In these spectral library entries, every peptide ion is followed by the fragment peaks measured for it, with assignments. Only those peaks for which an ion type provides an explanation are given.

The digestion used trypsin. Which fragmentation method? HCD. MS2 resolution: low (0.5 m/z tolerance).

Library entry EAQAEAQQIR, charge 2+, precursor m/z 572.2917
    (157.2, 5) (y1-H2O)
    (173.3, 21) (a2)
    (175.2, 26) (y1)
    (183.2, 24) (b2-H2O)
    (288.3, 7) (y2)
    (311.2, 87) (b3-H2O)
    (329.1, 15) (b3)
    (382.2, 22) (b4-H2O)
    (398.4, 11) (y3-H2O)
    (400.4, 16) (b4)
    (416.3, 24) (y3)
    (511.3, 10) (b5-H2O)
    (544.5, 37) (y4)
    (582.2, 7) (b6-H2O)
    (615.5, 94) (y5)
    (616.4, 11) (y5 isotope)
    (726.5, 9) (y6-H2O)
    (744.5, 79) (y6)
    (745.6, 10) (y6 isotope)
    (815.6, 100) (y7)
    (816.6, 19) (y7 isotope)
    (926.6, 9) (y8-NH3)
    (943.5, 13) (y8)
Posterior probability: 99%

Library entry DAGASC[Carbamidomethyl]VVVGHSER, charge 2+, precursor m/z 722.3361
    (187.1, 29) (b2)
    (244.1, 70) (b3)
    (287.3, 26) (a4 or y2-NH3)
    (304.3, 31) (y2)
    (315.2, 34) (b4)
    (391.1, 56) (y3)
    (528.4, 45) (y4)
    (585.4, 83) (y5)
    (586.2, 21) (y5 isotope)
    (661.2, 33) (b7)
    (684.5, 38) (y6)
    (713.7, 20) (parent-H2O²⁺)
    (783.7, 100) (y7)
    (784.6, 24) (y7 isotope)
    (882.5, 43) (y8)
    (883.5, 17) (y8 isotope)
    (1042.7, 33) (y9)
    (1043.6, 16) (y9 isotope)
    (1122.6, 15) (b12-H2O)
    (1129.7, 46) (y10)
    (1130.8, 34) (y10 isotope)
    (1257.8, 40) (y12)
Posterior probability: 99%

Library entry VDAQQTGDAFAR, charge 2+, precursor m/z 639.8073
    (175.2, 15) (y1)
    (187.2, 26) (a2)
    (215.1, 42) (b2)
    (246.2, 16) (y2)
    (286.2, 15) (b3)
    (393.3, 10) (y3)
    (414.3, 12) (b4)
    (464.4, 41) (y4)
    (465.2, 6) (y4 isotope)
    (525.3, 6) (b5-NH3)
    (542.4, 13) (b5)
    (579.3, 11) (y5)
    (636.5, 64) (y6)
    (737.5, 95) (y7)
    (738.3, 7) (y7 isotope)
    (865.6, 100) (y8)
    (866.5, 18) (y8 isotope)
    (976.6, 20) (y9-NH3)
    (993.6, 13) (y9)
    (1179.7, 25) (y11)
Posterior probability: 99%